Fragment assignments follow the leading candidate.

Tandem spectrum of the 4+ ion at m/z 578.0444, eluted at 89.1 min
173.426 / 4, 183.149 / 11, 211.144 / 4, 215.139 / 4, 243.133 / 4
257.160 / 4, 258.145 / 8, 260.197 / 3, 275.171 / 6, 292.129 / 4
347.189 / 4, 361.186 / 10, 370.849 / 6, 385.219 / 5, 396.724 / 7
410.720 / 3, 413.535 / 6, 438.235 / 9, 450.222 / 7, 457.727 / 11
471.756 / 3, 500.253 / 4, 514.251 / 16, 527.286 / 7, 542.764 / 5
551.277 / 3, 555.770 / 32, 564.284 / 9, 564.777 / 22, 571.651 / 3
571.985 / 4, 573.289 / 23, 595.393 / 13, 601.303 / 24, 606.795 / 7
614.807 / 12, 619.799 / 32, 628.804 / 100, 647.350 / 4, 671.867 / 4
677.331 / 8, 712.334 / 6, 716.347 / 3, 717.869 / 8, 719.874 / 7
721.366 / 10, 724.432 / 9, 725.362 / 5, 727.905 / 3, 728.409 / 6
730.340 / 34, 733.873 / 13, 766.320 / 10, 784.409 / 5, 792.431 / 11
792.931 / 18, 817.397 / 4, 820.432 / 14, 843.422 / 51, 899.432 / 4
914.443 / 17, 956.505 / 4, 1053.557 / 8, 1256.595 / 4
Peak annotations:
ion	m/z
y2+	275.17
y3+	438.24
y4+	601.30
y5+	730.34
y6+	843.42
y7+	956.51
y8+	1053.56
y8++	527.29
b3+	385.22
b5+	647.35
b6+	784.41
b7+	899.43
b7++	450.22
b8++	514.25
b9++	564.78
b10+	1256.60
b10++	628.80
b11++	677.33
b12++	733.87
y2-H2O+	257.16
y2-NH3+	258.15
y5-H2O+	712.33
b9-H2O++	555.77
b10-H2O++	619.80
b12-NH3++	725.36
int. PL-CO	183.15
int. PL	211.14
int. IE-CO	215.14
int. IE	243.13
int. YQ	292.13
Top candidate: RLDVYHDQTQPLIEYYQK, 99%
Monoisotopic mass: 2308.1488 Da | Explained intensity: 63% | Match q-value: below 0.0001 | Measured neutral mass: 2308.148 Da | Stretches of unproven order: R1-D3, V4-Y5, Q17-K18

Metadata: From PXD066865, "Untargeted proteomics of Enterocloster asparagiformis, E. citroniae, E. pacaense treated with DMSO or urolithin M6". The sample: material: cell lysate; treatment: vehicle (DMSO); time: 4 h. The enzyme used for digestion was trypsin. Spectra were acquired on Orbitrap Fusion.